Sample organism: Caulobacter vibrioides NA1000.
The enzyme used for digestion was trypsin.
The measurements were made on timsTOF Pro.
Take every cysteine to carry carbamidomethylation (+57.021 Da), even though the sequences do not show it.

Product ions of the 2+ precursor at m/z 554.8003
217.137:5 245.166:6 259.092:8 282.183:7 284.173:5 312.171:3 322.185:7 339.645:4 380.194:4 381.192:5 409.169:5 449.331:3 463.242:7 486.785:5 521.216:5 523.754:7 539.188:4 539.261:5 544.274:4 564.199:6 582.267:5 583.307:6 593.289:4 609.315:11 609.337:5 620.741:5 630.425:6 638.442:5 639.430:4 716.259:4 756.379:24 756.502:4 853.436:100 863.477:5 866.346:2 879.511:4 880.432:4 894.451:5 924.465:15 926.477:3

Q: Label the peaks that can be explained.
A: 853.436 y6; 756.379 y5; 924.465 y7; 609.315 y4; 322.185 y2; 582.267 int(FTWF)

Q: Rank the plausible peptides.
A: ALAPFTWFR
P(correct): 99%

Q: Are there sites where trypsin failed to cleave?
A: Zero missed sites.

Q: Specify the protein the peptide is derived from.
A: UDP-N-acetylenolpyruvoylglucosamine reductase (murB, B8H085), residues 19 to 27.